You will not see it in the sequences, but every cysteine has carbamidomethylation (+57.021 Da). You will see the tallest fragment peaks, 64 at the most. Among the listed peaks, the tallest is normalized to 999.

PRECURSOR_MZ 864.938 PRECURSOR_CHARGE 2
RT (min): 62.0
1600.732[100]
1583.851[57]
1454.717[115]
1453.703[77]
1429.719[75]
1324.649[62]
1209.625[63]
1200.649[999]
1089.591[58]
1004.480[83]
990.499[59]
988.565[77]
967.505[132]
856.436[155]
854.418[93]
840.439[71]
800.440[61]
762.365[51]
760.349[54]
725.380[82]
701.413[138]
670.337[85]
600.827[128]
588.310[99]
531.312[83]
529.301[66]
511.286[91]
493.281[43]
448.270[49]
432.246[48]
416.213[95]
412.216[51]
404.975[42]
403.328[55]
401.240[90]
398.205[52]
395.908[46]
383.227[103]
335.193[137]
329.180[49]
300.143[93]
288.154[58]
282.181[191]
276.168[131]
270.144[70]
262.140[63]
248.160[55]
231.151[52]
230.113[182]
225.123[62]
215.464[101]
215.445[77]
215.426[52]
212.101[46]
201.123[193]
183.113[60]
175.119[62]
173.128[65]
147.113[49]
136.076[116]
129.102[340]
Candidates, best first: {"KFEDEILEYNLSTK": "99%"}
Monoisotopic mass: 1727.8618 Da; Backbone bonds with an ion: 10 of 13; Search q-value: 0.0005; Source protein: DNA mismatch repair protein PMS1 (PMS1, P14242); Protein positions: 605-618; Neutral mass: 1727.861 Da
Assignments:
129.102 y1-H2O
856.436 precursor-NH3²⁺
335.193 y3
967.505 y8
276.168 b2
136.076 imm. Y
1454.717 y12 13C
416.213 internal NLST
854.418 y7
1004.480 b8
725.380 y6
1453.703 y12
1209.625 y10
1324.649 y11
248.160 y2
762.365 b6
147.113 y1
448.270 y4

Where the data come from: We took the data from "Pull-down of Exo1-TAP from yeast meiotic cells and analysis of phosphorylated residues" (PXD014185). Sample species: Saccharomyces cerevisiae. Sample details: strain: VBD2070; material: meiotic cells; genotype: ndt80 deletion, Exo1-TAP, inducible CDC5; treatment: CDC5 induction; time: 8 h 15 min in meiosis (1 h 15 min after CDC5 induction); medium: sporulation medium; extract: Exo1-TAP pull-down, excised gel band. Digestion of the proteins employed trypsin. MS instrument: Q Exactive HF-X | fragmentation: HCD.